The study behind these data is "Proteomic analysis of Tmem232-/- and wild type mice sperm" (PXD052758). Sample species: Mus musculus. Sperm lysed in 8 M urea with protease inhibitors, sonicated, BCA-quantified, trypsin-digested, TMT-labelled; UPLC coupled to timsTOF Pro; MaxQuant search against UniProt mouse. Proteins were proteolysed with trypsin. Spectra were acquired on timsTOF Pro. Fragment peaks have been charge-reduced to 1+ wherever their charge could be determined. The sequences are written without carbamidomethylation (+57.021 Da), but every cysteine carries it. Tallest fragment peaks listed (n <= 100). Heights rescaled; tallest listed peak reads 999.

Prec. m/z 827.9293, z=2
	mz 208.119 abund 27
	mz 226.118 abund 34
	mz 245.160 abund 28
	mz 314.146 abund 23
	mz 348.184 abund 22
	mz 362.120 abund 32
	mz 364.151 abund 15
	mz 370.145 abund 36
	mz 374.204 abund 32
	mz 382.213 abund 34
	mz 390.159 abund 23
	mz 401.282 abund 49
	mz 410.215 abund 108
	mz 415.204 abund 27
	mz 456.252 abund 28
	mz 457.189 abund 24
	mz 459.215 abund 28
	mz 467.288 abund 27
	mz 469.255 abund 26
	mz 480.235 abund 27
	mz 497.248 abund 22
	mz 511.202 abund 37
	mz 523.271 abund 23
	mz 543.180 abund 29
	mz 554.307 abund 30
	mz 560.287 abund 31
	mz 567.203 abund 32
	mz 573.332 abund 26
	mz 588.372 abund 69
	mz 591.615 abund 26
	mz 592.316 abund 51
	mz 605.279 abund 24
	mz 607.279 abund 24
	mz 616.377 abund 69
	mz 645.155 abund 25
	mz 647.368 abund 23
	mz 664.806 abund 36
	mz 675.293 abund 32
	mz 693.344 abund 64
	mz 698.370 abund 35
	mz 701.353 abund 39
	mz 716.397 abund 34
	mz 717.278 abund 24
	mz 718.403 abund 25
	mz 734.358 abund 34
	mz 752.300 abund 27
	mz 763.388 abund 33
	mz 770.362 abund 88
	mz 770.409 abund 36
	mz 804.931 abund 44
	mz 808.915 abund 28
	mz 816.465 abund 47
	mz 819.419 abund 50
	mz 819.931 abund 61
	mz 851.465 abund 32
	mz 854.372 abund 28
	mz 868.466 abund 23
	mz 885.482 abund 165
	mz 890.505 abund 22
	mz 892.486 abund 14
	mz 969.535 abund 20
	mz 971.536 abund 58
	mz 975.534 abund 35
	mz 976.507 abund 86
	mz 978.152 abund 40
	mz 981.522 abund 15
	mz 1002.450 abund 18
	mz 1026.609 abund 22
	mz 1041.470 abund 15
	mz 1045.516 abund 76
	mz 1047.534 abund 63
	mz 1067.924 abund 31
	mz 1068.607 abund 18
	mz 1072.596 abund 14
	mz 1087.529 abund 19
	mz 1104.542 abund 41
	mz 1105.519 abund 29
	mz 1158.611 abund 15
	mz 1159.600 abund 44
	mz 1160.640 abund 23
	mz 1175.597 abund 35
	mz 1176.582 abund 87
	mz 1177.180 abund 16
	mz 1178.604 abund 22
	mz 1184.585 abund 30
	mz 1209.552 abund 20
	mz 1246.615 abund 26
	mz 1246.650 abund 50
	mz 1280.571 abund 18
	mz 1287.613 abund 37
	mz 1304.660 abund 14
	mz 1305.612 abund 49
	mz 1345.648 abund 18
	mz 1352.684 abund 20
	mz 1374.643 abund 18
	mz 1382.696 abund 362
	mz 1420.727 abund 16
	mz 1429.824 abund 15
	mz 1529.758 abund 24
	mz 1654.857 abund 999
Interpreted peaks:
m/z 885.482: y7
m/z 1045.516: y8 +C
m/z 523.271: y8 2+
m/z 1158.611: y9 +L
m/z 1382.696: y11 +HS
m/z 1529.758: y12 +F
m/z 410.215: b3 +[Delta:H(2)C(2)]-VFH
m/z 497.248: b4 +S
m/z 770.362: b6 +LC
m/z 1352.684: b11
m/z 868.466: y7-NH3
m/z 592.316: b5-H2O
m/z 245.160: a2
m/z 469.255: a4
m/z 819.419: parent-NH3 2+
Peptide candidates:
#1 [Delta:H(2)C(2)]-VFHSLCPISWVQR, probability 65%
Precursor neutral mass: 1653.844 Da